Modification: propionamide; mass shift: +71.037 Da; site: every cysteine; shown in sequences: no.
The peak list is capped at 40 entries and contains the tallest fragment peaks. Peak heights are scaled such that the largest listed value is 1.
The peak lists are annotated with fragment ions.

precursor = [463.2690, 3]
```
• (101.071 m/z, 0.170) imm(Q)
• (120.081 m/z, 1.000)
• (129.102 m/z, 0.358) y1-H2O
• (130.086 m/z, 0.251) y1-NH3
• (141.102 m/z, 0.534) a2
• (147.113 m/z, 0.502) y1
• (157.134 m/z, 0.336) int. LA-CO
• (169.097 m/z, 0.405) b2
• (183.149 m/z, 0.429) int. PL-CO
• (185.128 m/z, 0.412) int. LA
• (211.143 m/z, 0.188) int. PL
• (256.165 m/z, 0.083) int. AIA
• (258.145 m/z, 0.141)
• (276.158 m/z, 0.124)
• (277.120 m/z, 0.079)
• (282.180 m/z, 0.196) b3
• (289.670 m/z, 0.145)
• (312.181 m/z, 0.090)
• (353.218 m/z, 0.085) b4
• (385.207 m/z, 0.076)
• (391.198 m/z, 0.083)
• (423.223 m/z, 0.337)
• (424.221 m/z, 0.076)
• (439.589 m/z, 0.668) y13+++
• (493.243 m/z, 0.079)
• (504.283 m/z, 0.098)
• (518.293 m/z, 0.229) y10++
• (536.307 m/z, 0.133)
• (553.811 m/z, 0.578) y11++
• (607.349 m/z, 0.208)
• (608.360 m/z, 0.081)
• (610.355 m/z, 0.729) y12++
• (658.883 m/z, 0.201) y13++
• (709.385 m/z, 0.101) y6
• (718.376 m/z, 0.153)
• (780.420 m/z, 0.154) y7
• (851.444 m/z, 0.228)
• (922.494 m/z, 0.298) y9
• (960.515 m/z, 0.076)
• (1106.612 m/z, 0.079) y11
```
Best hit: APLAIAAAVEQALK, carrying a sodium ion in place of a proton (+21.982 Da) at an undetermined site 90%
Source protein: Peroxisomal 2,4-dienoyl-CoA reductase [(3E)-enoyl-CoA-producing] (DECR2, Q3ZBW6)

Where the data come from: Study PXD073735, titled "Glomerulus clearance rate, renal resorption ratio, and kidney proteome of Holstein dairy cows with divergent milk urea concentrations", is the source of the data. Material from Bos taurus was analysed. The enzyme used for digestion was trypsin. The data come from Q Exactive HF.